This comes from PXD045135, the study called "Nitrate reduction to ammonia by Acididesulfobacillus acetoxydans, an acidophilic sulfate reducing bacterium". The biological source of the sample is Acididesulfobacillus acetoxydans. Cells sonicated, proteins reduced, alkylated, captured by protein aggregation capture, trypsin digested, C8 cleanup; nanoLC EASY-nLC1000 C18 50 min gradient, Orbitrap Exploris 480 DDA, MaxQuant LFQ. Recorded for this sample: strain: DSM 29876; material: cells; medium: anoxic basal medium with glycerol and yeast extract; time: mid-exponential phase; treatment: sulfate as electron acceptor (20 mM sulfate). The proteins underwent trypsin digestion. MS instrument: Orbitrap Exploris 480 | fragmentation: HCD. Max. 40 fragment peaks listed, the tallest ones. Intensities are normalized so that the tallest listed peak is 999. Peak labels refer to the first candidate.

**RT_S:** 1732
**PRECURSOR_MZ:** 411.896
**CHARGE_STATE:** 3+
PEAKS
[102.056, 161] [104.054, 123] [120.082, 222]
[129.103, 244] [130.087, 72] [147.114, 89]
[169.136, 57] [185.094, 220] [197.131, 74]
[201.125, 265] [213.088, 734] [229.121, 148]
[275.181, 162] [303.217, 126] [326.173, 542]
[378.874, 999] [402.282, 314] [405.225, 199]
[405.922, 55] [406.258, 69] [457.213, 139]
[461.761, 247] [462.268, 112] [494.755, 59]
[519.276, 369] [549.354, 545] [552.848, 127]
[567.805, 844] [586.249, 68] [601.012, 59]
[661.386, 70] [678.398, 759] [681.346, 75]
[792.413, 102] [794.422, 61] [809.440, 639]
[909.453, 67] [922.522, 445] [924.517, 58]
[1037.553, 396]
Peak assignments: y1 +K = 147.11; y2 +R = 303.22; y3 +V = 402.28; y4 +F = 549.35; y4 2+ = 275.18; y5 +E = 678.40; y6 +M = 809.44; y6 2+ = 405.23; y7 +L = 922.52; y7 2+ = 461.76; y8 +D = 1037.55; y8 2+ = 519.28; y9 2+ +P = 567.81; y9 3+ = 378.87; b2 +VP = 197.13; y1-H2O = 129.10; y1-NH3 = 130.09; y6-NH3 = 792.41; a2 = 169.14; internal PD-CO = 185.09; internal DL-CO = 201.13; internal PD = 213.09; internal DL = 229.12; internal PDL = 326.17; internal PDLM = 457.21; imm. E = 102.06; imm. M = 104.05; imm. F = 120.08
Possible peptides:
#1 VPDLMEFVRK 99%
PTMs: none
Intensity explained: 91%
Bond coverage: 9 of 9
Protein match: Riboflavin biosynthesis protein RibBA (ribBA, A0A8S0WGE8)
Location: 174-183
Neutral mass: 1232.666 Da
Order taken from the database: none